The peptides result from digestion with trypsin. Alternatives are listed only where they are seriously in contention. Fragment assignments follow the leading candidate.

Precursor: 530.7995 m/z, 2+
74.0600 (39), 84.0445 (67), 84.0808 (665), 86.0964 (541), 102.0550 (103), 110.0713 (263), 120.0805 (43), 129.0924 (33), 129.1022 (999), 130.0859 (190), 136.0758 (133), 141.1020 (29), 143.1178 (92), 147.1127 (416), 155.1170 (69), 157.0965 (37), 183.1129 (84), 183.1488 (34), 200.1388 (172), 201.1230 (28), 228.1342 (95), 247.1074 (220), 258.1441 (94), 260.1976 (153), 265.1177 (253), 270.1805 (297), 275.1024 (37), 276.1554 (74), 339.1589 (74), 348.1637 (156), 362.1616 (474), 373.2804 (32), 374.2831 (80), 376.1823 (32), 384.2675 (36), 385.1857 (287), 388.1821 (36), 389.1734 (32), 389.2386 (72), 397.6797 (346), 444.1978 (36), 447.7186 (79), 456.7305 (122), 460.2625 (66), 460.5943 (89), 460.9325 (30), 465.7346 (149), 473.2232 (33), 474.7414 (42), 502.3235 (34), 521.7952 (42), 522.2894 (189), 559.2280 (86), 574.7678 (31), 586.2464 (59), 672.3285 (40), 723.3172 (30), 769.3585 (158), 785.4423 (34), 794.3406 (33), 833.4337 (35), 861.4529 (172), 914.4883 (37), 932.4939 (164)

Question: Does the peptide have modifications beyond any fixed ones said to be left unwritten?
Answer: Nope.

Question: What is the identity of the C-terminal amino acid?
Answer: Residue: lysine (K).

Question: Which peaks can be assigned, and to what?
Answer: imm(T) at 74.0600, imm(E-H2O) at 84.0445, imm(K-NH3) at 84.0808, imm(L/I) at 86.0964, imm(E) at 102.0550, y1-H2O at 129.1022, y1-NH3 at 130.0859, y1 at 147.1127, b2-NH3 at 183.1129, b2 at 200.1388, y2-H2O at 258.1441, y2 at 276.1554, y3 at 389.2386, int TEEL at 473.2232, y4 at 502.3235, p-H2O^2 at 521.7952, p-NH3^2 at 522.2894, b7 at 785.4423, y7 at 861.4529, b8 at 914.4883, y8 at 932.4939

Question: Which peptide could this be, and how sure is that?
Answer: KATEELLEK [very high, 99%]

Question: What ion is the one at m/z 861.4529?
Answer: Ion: y7. m/z: 861.4529. Corresponds to the last 7 residues (TEELLEK), charge 1+.

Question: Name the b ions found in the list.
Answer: b2, b7 and b8.

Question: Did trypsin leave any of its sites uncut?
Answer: missed=1; after K1.

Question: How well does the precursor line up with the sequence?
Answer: The calculated m/z comes out at 530.7979, for an error of +3.1 ppm.